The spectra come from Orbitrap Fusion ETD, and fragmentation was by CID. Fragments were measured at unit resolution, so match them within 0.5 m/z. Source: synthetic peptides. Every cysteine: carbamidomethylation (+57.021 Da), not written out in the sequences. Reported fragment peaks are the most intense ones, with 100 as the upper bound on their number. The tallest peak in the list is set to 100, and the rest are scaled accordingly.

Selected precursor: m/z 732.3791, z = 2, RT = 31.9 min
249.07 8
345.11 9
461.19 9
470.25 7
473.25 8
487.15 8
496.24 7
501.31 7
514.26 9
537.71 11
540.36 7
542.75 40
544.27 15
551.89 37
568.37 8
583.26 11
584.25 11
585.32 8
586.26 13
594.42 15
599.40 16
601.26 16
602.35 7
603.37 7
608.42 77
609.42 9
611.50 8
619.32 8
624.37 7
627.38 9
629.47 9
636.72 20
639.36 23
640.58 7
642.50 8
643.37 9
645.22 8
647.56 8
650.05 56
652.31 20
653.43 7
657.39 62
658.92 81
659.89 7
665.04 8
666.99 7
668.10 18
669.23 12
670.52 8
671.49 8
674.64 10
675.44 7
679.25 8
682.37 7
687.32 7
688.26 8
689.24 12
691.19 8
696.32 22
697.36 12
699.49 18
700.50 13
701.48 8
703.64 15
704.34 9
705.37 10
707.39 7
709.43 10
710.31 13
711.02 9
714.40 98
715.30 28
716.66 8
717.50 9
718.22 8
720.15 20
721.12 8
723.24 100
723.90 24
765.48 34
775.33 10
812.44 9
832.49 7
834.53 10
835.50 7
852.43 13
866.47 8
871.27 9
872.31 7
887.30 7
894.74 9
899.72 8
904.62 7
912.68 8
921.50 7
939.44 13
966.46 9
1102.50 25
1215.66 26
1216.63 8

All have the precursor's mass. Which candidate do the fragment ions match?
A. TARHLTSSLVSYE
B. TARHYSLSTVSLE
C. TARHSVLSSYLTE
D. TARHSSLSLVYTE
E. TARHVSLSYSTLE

C, that is, TARHSVLSSYLTE. Counting the matched b and y ions gives 3 for A, 6 for B, 14 for C, 8 for D and 11 for E.

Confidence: confident, 99%
Peak identities: 249.07 [y(2) +TE]; 699.49 [y(6)]; 812.44 [y(7) +L]; 568.37 [y(10) 2+ +HSV]; 652.31 [b(6)]; 765.48 [b(7) +L]; 852.43 [b(8) +S]; 939.44 [b(9) +S]; 1102.50 [b(10) +Y]; 551.89 [b(10) 2+]; 1215.66 [b(11) +L]; 608.42 [b(11) 2+]; 658.92 [b(12) 2+ +T]; 834.53 [b(8)-H2O]; 921.50 [b(9)-H2O]; 624.37 [a(6)]; 723.24 [parent-H2O 2+]; 653.43 [b(6) iso1]; 1216.63 [b(11) iso1]